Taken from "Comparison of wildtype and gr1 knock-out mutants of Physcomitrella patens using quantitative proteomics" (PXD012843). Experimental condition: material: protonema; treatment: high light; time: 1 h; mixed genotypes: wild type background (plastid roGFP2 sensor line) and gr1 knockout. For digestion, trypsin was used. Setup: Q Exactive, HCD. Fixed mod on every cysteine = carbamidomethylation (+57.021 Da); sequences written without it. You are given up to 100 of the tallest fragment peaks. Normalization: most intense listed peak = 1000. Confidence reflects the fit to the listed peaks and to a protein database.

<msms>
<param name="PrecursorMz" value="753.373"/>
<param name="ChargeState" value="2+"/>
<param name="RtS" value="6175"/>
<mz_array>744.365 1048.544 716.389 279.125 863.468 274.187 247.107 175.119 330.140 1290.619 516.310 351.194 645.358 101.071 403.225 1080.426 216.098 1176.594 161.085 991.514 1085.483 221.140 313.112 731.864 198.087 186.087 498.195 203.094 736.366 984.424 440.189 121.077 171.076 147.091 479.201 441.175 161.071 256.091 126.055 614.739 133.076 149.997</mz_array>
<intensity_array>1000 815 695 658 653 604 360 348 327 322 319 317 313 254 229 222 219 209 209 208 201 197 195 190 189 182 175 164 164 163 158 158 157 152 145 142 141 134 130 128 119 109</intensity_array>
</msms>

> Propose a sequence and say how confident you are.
{"QSGGQGQFAEIEVR": "almost certain"}

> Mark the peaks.
precursor-H2O^2 744.37 | y9 1048.54 | y6 716.39 | y7 863.47 | y2 274.19 | y1 175.12 | b4 330.14 | y12 1290.62 | y4 516.31 | y5 645.36 | a1 101.07 | y3 403.23 | b2 216.10 | y10 1176.59 | y8 991.51 | b11-H2O 1085.48 | b4-NH3 313.11 | b2-H2O 198.09 | internal GQ 186.09 | b6-NH3 498.20 | b5-H2O 440.19 | b5-NH3 441.18 | b3-NH3 256.09

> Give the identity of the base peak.
The ion at m/z 744.365 is precursor-H2O^2, corresponding to the whole peptide after loss of water.

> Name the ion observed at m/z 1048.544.
The peak at m/z 1048.544 is y9: the last 9 residues (GQFAEIEVR), charge 1+.